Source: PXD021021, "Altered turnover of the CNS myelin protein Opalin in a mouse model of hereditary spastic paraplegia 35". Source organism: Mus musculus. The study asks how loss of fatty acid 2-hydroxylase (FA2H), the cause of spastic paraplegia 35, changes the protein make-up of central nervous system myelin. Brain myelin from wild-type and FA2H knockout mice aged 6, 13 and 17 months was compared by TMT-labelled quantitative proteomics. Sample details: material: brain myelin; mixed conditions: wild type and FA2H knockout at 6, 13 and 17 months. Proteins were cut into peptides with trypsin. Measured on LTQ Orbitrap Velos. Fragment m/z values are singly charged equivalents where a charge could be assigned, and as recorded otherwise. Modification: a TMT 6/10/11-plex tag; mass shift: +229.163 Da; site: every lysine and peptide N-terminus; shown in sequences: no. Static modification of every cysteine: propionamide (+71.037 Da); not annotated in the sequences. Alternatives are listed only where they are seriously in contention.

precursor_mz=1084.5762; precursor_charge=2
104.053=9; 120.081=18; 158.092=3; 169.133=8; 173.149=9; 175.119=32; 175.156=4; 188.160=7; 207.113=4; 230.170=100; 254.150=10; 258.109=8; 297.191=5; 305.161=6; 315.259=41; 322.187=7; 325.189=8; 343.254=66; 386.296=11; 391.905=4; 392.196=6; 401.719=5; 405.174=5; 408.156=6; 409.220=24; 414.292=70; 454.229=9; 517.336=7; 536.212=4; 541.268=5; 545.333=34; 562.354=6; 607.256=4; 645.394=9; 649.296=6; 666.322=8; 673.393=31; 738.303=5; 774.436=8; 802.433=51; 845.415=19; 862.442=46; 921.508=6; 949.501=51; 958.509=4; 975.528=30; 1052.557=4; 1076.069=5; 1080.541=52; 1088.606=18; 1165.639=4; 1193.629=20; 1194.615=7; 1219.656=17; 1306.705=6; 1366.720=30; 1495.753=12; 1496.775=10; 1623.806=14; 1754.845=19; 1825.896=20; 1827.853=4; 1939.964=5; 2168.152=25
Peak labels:
230.170	intact tag
414.292	b2
343.254	b1
1080.541	b7
949.501	b6
802.433	b5
862.442	y8
315.259	a1
545.333	b3
175.119	y1
673.393	b4
975.528	y9
1366.720	y12
2168.152	precursor
409.220	y3
1193.629	b8
1825.896	y16
1754.845	y15
845.415	y8-NH3
120.081	Imm-F
1088.606	y10
1219.656	y11
1623.806	y14
1495.753	y13
386.296	a2
254.150	PVG internal
645.394	a4
104.053	Imm-M
454.229	PVGAE internal
325.189	PVGA internal
666.322	y6
774.436	a5
258.109	QE internal
517.336	a3
322.187	y2
921.508	a6
1306.705	b9
649.296	y6-NH3
392.196	y3-NH3
305.161	y2-NH3
408.156	EFM internal
405.174	QEF internal
1076.069	precursor-NH3 2+
158.092	y1-NH3
Putative IDs:
* LAMQEFMILPVGAESFR (99%)
Mods: only the fixed ones; Precursor mass error: +0.3 ppm; Share of listed intensity explained: 90%; Cleavages seen: 13 of 16; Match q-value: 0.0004; Protein: Gamma-enolase (Eno2, P17183); Species: Mus musculus